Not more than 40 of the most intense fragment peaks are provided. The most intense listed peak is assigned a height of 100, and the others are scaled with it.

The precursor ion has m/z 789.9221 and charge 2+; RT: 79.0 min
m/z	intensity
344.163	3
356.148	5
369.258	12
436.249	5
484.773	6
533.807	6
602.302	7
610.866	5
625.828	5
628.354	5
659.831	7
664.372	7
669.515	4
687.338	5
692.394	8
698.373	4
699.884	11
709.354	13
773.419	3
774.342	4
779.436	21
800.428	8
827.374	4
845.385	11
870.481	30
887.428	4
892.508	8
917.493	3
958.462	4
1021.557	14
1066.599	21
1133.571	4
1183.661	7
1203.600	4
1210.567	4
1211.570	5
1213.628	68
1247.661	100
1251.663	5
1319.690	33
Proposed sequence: RLVPGFEAPVM(ox)LAY
Estimated probability: 0.50
What each peak is: 709.354 y6 | 1210.567 y11 | 369.258 b3 | 870.481 b8 | 1066.599 b10 | 533.807 b10^2 | 1213.628 b11 | 344.163 internal PVM(ox) | 1211.570 y11 13C

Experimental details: Protein digestion was performed with trypsin. What were the spectra measured on? timsTOF Pro.